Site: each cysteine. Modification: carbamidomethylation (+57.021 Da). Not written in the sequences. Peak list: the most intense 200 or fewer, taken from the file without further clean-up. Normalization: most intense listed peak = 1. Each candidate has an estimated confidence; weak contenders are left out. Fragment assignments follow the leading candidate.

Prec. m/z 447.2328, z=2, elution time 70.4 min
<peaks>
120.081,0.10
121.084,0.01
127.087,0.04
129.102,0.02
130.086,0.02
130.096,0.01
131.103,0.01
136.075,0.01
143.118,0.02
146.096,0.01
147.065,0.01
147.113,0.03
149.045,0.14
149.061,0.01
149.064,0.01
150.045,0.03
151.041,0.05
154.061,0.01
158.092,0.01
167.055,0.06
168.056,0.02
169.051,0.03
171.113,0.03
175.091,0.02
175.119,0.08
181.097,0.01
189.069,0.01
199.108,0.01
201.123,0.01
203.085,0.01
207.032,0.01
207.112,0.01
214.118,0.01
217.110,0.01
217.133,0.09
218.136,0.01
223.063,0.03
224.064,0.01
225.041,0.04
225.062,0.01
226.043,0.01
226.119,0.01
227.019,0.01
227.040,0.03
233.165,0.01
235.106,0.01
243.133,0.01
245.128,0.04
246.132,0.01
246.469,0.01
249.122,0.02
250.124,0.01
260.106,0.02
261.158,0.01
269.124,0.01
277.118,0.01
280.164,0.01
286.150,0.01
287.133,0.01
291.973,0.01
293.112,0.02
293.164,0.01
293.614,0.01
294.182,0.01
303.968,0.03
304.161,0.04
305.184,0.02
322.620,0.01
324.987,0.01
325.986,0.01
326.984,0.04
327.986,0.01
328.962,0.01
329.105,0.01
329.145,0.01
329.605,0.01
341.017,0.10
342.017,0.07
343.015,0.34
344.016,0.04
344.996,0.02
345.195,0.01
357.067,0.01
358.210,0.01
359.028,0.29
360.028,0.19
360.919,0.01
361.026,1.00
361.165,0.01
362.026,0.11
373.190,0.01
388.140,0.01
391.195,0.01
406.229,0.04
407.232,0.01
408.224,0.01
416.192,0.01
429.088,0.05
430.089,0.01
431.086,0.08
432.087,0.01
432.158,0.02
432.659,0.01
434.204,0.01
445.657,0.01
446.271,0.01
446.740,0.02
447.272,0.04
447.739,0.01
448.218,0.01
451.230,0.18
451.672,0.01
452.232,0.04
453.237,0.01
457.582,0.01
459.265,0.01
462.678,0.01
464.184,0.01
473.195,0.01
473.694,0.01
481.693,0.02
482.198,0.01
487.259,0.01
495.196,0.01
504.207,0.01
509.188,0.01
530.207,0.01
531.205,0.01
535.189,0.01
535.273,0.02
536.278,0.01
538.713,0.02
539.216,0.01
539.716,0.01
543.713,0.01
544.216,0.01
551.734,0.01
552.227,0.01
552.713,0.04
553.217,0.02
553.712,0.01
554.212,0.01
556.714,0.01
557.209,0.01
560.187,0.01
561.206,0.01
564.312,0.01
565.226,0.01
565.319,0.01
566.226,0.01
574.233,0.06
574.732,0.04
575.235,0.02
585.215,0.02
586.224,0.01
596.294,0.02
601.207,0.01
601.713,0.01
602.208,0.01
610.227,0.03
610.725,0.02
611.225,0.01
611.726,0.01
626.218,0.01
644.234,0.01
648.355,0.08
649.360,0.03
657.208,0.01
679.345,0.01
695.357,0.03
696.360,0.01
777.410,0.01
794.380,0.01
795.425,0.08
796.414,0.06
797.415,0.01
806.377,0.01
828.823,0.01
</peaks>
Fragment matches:
| m/z | ion |
|---|---|
| 120.081 | Imm-F |
| 121.084 | Imm-F 13C |
| 129.102 | y(1)-H2O |
| 130.086 | y(1)-NH3 |
| 147.113 | y(1) |
| 171.113 | a(2) |
| 181.097 | b(2)-H2O |
| 199.108 | b(2) |
| 280.164 | b(3)-H2O |
| 294.182 | y(2) |
| 391.195 | y(3)-NH3 |
| 408.224 | y(3) |
| 596.294 | y(5) |
| 695.357 | y(6) |
| 696.360 | y(6) 13C |
| 796.414 | y(7) |
| 797.415 | y(7) 13C |
Interpretation: PTVGMNFK
Conf.: moderate, 70%
Next best: something unlisted (very weak, 30%)
Measured neutral mass: 892.451 Da

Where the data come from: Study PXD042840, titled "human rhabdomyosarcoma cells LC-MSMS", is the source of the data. Sample from Homo sapiens. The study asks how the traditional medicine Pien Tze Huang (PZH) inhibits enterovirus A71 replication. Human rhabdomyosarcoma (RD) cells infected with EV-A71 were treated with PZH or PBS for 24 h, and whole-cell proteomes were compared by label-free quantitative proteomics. The digesting enzyme was trypsin. Setup: Q Exactive HF, HCD.